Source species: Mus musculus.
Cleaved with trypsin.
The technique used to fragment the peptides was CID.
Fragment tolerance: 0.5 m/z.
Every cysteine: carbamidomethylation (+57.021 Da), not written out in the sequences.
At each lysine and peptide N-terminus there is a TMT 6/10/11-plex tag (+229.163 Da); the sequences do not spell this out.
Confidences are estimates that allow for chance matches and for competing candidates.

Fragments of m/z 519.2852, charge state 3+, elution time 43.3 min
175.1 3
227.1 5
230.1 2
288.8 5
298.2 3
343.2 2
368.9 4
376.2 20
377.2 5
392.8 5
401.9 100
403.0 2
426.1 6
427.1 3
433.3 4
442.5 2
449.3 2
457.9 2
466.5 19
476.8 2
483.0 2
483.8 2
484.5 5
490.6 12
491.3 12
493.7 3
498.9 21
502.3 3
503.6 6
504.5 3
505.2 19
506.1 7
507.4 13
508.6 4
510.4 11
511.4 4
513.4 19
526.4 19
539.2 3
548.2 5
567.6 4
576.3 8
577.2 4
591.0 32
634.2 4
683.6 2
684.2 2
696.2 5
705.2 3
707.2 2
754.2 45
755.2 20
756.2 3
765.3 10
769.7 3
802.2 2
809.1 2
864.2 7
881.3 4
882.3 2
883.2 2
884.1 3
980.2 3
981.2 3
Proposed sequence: YPTYPEAEK (high)
Precursor error: +0.1 ppm
Matched intensity: 57%
Backbone bonds with an ion: 5 of 8
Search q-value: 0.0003
Organism: Mus musculus
Neutral mass: 1554.834 Da
Stretches of unproven order: Y1-Y4
Fragment ions:
| m/z | ion |
|---|---|
| 376.2 | y1 |
| 505.2 | y2 |
| 576.3 | y3 |
| 705.2 | y4 |
| 401.9 | y5^2+ |
| 754.2 | b4 |
| 490.6 | b6^2+ |
| 526.4 | b7^2+ |
| 591.0 | b8^2+ or b3 |
| 513.4 | prec-H2O^3+ |
| 377.2 | y1 isotope |
| 506.1 | y2 isotope |
| 755.2 | b4 isotope |